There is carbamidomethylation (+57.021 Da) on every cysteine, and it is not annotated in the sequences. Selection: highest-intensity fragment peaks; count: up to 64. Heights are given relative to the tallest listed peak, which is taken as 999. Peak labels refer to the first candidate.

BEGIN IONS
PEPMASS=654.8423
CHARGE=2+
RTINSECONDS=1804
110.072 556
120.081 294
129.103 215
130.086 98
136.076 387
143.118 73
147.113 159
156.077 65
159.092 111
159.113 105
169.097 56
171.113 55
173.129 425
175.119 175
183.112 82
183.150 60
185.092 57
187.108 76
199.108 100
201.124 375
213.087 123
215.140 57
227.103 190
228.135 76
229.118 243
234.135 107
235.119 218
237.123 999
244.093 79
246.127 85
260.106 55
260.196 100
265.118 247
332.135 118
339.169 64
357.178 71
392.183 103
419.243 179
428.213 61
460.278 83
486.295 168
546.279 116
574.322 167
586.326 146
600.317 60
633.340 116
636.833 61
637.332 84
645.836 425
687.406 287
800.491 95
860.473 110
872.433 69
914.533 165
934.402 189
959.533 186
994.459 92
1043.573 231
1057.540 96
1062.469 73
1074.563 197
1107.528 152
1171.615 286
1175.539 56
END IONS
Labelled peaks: 175.119 = y1, 419.243 = y3, 633.340 = y5, 860.473 = y7, 959.533 = y8, 1074.563 = y9, 1171.615 = y10, 235.119 = b2, 1057.540 = y9-NH3, 332.135 = b3-H2O, 872.433 = b8-H2O, 645.836 = prec-H2O++, 110.072 = imm. H
Match: HPDVNIVDLMR (confidence 98%)
PTMs: none; Precursor error: +3.4 ppm; Bond coverage: 7 of 10; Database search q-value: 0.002; Precursor neutral mass: 1307.670 Da
Probably mixed in: TYENILNAELK, charge 2, m/z 654.35; its peaks: 147.113 = y1, 260.196 = y2, 265.118 = b2, 460.278 = y4, 574.322 = y5, 687.406 = y6, 800.491 = y7, 914.533 = y8, 1043.573 = y9

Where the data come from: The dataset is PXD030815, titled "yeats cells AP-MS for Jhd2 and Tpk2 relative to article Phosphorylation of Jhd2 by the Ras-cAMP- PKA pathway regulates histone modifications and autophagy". The specimen is from Saccharomyces cerevisiae. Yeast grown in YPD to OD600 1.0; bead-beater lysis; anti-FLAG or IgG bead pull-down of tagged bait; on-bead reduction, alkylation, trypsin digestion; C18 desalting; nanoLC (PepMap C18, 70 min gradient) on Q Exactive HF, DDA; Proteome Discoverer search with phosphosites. enzyme=trypsin. Fragmentation was carried out by HCD, with Q Exactive HF as the instrument.